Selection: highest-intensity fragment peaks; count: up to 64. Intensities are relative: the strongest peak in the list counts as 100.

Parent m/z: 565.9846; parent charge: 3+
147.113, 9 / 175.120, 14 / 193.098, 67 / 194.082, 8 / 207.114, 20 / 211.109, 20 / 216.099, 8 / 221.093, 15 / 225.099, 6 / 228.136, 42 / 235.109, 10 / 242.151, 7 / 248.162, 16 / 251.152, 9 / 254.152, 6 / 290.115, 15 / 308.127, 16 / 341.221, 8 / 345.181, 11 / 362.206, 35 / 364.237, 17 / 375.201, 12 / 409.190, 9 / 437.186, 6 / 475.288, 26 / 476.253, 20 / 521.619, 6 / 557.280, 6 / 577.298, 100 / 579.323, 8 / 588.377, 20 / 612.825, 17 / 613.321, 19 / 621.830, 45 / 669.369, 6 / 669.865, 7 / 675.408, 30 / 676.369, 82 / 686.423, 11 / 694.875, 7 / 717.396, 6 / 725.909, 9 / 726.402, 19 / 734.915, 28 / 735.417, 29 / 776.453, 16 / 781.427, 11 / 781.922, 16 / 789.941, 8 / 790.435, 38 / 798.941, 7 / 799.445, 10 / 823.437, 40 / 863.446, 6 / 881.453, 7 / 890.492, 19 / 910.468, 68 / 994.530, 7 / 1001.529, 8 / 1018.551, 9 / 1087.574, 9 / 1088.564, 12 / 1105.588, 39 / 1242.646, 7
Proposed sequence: VQLLHSQNTSLINTK
Posterior probability: 99%
PTMs: none; Precursor mass error: +0.3 ppm; Share of listed intensity explained: 51%; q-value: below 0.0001; Measured neutral mass: 1694.932 Da; Stretches of unproven order: none
Annotation:
ion	m/z
y1	147.113
y2	248.162
y3	362.206
y4	475.288
y5	588.377
y6	675.408
y7	776.453
y8	890.492
y9	1018.551
y10	1105.588
y11	1242.646
y11++	621.830
y13++	734.915
y14++	798.941
b2	228.136
b3	341.221
y3-NH3	345.181
y9-NH3	1001.529
y10-H2O	1087.574
y10-NH3	1088.564
y11-H2O++	612.825
y11-NH3++	613.321
y12-H2O++	669.369
y12-NH3++	669.865
y13-H2O++	725.909
y13-NH3++	726.402
y14-H2O++	789.941
y14-NH3++	790.435
b2-NH3	211.109
internal-SQ	216.099
internal-HS	225.099
internal-QL	242.151
internal-LH	251.152
internal-LLH	364.237
y13++ iso1	735.417
y14++ iso1	799.445
Further peaks fit a co-eluting peptide: GYSFVTTAER/2 at m/z 565.78, with y1 175.120, b2 221.093, b3 308.127, y3 375.201, y4 476.253, y5 577.298, y6 676.369, y7 823.437, y8 910.468

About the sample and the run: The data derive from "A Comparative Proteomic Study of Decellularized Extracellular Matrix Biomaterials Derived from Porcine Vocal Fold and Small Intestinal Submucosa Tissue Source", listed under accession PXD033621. Sample organism: Sus scrofa. Vocal fold dECM made by NaCl lysis, nuclease and isopropanol washes, then cryomilling. Lysates run as a single stacking gel band, reduced with DTT, alkylated with iodoacetic acid, trypsin digested. Nano-LC C18 3 h gradient, Orbitrap Fusion, HCD top speed. The sample: material: vocal fold; treatment: decellularized. The digestion used trypsin. The spectra were recorded on Orbitrap Fusion.